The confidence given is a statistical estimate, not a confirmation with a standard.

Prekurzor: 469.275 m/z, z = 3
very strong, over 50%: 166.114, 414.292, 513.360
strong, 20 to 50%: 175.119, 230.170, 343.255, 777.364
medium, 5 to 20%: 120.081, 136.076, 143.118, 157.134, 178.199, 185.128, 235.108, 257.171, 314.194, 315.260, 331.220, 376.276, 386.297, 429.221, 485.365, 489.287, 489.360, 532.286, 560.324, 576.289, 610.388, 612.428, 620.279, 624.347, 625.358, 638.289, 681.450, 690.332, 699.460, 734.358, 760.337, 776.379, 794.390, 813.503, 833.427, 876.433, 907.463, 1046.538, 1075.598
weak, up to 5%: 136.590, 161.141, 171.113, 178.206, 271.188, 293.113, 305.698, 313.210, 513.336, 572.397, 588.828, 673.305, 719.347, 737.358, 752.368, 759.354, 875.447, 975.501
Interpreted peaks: y1 (175.12); y2 (331.22); y2 2+ (166.11); y6 (794.39); y9 2+ (532.29); b1 (343.26); b2 (414.29); b3 (513.36); b4 (612.43); b5 (699.46); b6 (813.50); b8 (1075.60); y2-H2O (313.21); y2-NH3 (314.19); y3-NH3 (429.22); y4-NH3 (576.29); y5-NH3 (690.33); y6-H2O (776.38); y6-NH3 (777.36); y7-H2O (875.45); y7-NH3 (876.43); y8-NH3 (975.50); y9-NH3 (1046.54); b5-H2O (681.45); a1 (315.26); a2 (386.30); a3 (485.37); int(AV-CO) (143.12); int(AV) (171.11); imm F (120.08); intact tag (230.17)
Assignment: [TMT6plex]-LAVVSNFDRR
P(correct): 99%
Other contenders: none found
Molecular formula: C59[13C]4H105N18[15N]O17
Bond coverage: 8 of 9
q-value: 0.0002
Protein match: Haloacid dehalogenase-like hydrolase domain-containing protein 3 (Hdhd3, Q9CYW4)
Position in protein: 131-140
Protein's organism: Mus musculus
Residues whose order the peaks leave open: F7-D8

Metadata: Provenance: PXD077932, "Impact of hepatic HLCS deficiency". The sample was sourced from Mus musculus. Conditions of this sample: run type: fraction series; material: liver; genotype: Hlcs floxed; time: 24 h fasted; tmt mix: eGFP-injected control and iCre-injected Hlcs liver knockout; fraction: 10. Digestion of the proteins employed trypsin. Spectra from Orbitrap Fusion Lumos, fragmentation method HCD.